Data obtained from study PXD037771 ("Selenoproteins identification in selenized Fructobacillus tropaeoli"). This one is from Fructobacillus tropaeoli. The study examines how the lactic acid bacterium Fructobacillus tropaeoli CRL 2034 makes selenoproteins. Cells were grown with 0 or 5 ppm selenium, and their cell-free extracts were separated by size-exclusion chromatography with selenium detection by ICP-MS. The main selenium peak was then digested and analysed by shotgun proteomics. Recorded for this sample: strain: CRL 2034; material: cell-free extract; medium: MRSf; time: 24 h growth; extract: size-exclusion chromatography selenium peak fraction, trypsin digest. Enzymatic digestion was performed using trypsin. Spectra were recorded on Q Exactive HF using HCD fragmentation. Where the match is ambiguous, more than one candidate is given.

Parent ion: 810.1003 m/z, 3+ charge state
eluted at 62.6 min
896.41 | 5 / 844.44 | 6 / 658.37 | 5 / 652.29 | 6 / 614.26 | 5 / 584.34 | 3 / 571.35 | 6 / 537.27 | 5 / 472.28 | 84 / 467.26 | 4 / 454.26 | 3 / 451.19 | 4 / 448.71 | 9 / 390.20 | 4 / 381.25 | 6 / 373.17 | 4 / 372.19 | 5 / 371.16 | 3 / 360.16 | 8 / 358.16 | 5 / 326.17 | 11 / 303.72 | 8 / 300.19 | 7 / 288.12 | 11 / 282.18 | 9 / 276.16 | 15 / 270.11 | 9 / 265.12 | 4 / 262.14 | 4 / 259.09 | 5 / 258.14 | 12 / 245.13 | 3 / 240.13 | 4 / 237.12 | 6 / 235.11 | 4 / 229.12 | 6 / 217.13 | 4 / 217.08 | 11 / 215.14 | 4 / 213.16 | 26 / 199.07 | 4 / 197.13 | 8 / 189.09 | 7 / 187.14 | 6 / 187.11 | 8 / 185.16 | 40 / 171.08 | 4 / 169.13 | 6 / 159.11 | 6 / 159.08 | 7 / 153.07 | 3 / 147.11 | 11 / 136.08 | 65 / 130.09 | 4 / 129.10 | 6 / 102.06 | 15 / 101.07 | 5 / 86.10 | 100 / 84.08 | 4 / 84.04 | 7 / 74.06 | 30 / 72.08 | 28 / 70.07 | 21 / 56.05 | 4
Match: LVSVANLQVEESTLTGESVPVEK (0.90)
Formula: C105H178N26O39; Theoretical neutral mass: 2427.2744 Da; Precursor mass error: +1.9 ppm; Bond coverage: 9 of 22; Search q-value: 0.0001; Protein: P-type Ca(2+) transporter (pacL, A0A3F3H4F5); Protein's organism: Fructobacillus tropaeoli; Stretches of unproven order: L1-V2, V4-N6, L7-T15, G16-E17, P20-V21
Interpreted peaks: immonium L/I at 86.10, y4 at 472.28, a2 at 185.16, y1²⁺ at 74.06, immonium V at 72.08, b2 at 213.16, immonium P at 70.07, y2 at 276.16, immonium E at 102.06, y2-H2O at 258.14, y1 at 147.11, internal PVE at 326.17, internal ES at 217.08, internal TGE at 288.12, internal TGE-H2O at 270.11, b3-H2O at 282.18, internal VP at 197.13, internal VS at 187.11, b3 at 300.19, internal TG at 159.08, immonium E-H2O at 84.04, internal ST at 189.09, y8 at 844.44, internal VE at 229.12, internal VS-CO at 159.11, y1-H2O at 129.10, internal VP-CO at 169.13, y5 at 571.35, b4-H2O at 381.25, internal TL-CO at 187.14, internal VEE at 358.16, y6 at 658.37, immonium Q at 101.07, internal EE at 259.09, internal SVAN at 372.19, internal TL at 215.14, y1-NH3 at 130.09, internal GESV at 373.17, internal ST-H2O at 171.08, immonium K-NH3 at 84.08, internal ES-H2O at 199.07, b6 at 584.34, y4-H2O at 454.26